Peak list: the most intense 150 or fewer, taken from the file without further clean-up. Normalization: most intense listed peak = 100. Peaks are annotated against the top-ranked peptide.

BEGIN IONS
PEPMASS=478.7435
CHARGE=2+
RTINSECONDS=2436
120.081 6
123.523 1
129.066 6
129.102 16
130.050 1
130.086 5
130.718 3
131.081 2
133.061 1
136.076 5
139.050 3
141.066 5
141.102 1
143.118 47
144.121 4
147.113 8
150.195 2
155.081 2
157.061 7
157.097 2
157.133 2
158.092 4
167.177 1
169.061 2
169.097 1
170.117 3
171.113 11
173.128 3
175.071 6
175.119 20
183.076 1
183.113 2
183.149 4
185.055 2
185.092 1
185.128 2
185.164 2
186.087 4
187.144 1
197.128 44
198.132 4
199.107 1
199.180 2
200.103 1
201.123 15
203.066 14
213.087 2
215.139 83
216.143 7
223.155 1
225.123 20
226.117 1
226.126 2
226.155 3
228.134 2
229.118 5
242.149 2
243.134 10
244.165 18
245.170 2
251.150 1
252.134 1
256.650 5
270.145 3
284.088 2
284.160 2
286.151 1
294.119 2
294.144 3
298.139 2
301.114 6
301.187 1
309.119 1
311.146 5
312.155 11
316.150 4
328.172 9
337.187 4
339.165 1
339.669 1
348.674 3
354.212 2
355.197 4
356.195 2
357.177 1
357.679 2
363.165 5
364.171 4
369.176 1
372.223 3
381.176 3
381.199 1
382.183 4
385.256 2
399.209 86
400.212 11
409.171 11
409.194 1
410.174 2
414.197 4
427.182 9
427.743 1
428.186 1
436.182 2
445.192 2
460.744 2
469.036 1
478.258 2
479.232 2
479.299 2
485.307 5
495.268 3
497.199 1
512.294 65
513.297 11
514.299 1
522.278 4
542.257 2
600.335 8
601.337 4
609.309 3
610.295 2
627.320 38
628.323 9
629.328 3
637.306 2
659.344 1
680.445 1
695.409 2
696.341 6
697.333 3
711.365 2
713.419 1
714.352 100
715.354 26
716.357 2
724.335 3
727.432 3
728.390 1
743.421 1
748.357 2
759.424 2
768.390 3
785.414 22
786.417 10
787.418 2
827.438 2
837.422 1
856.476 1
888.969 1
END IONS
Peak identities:
mz,ion
175.119,y1
328.172,y2
399.209,y3
512.294,y4
256.650,y4++
627.320,y5
714.352,y6
357.679,y6++
827.438,y7
243.134,b2
445.192,b4
158.092,y1-NH3
311.146,y2-NH3
381.199,y3-H2O
382.183,y3-NH3
495.268,y4-NH3
609.309,y5-H2O
610.295,y5-NH3
696.341,y6-H2O
348.674,y6-H2O++
225.123,b2-H2O
312.155,b3-H2O
427.182,b4-H2O
215.139,a2
157.133,internal IA-CO
173.128,internal LS-CO
175.071,internal SD-CO
183.113,internal LS-H2O
185.055,internal SD-H2O
185.128,internal IA
201.123,internal LS
203.066,internal SD
229.118,internal DI
298.139,internal LSD-H2O
316.150,internal LSD
216.143,a2 13C
226.126,b2-H2O 13C
400.212,y3 13C
428.186,b4-H2O 13C
513.297,y4 13C
514.299,y4 13C2
628.323,y5 13C
629.328,y5 13C2
715.354,y6 13C
716.357,y6 13C2
Sequence: ELSDIAH(ox)R 90%
Mods: oxidation on H7; Elemental formula: C39H65N13O15; Bonds covered: 7 of 7; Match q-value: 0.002; Precursor neutral mass: 955.472 Da

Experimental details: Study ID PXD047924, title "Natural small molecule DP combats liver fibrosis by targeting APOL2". In terms of species, the sample is from Homo sapiens. Recorded for this sample: strain: LX-2; material: hepatic stellate cell lysate (in vitro labeling); comparison: 10 µM DP-PT probe versus 10 µM DP-PT probe plus 50 µM DP. The proteins underwent trypsin digestion. The instrument in this experiment was Q Exactive; ions were fragmented by HCD.